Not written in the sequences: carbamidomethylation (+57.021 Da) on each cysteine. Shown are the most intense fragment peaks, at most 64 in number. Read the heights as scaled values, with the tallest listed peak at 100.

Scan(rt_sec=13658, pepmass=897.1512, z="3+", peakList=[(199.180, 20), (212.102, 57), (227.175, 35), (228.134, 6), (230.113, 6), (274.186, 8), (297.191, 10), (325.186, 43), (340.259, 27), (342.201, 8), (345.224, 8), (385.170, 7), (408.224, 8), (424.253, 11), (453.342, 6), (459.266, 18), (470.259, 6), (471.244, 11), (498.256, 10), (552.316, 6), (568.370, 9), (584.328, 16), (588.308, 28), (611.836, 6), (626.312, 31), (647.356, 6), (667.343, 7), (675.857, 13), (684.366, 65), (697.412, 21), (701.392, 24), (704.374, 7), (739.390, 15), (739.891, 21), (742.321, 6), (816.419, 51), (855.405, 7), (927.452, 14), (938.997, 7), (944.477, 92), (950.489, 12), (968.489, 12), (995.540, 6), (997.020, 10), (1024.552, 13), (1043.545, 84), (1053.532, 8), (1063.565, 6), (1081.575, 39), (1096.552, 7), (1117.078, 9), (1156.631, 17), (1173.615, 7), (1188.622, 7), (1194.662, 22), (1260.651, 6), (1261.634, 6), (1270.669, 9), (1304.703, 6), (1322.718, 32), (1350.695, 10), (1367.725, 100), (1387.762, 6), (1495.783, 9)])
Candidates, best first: {"LLLLDEPTEGIQPNIVQDIENAVR": "99%"}
Chemical formula: C118H197N31O40
Calculated monoisotopic mass: 2688.4334 Da
Precursor mass error: -0.6 ppm
Cleavages seen: 19 of 23
Precursor neutral mass: 2688.432 Da
Residues whose order the peaks leave open: P7-E9, V23-R24
Explained peaks:
199.180,a(2)
212.102,PN internal
227.175,b(2)
228.134,NI internal
274.186,y(2)
325.186,PNI internal
340.259,b(3)
342.201,LLD internal
345.224,y(3)
385.170,PTEG internal
424.253,PNIV internal
453.342,b(4)
459.266,y(4)
471.244,LLDE internal
498.256,PTEGI internal
552.316,PNIVQ internal
568.370,b(5)
588.308,y(5)
626.312,PTEGIQ internal
667.343,PNIVQD internal
675.857,y(12)-17^2
684.366,y(12)^2
697.412,b(6)
701.392,y(6)
739.390,y(13)-18^2
739.891,y(13)-18^2 13C
816.419,y(7)
927.452,y(8)-17
944.477,y(8)
997.020,y(18)^2
1024.552,b(9)
1043.545,y(9)
1063.565,b(10)-18
1081.575,b(10)
1156.631,y(10)
1194.662,b(11)
1270.669,y(11)
1304.703,b(12)-18
1322.718,b(12)
1350.695,y(12)-17
1367.725,y(12)
1495.783,y(13)

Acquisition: Experimental condition: organism: Synechococcus; treatment: uninfected. The digest was prepared with trypsin. Setup: Q Exactive, HCD.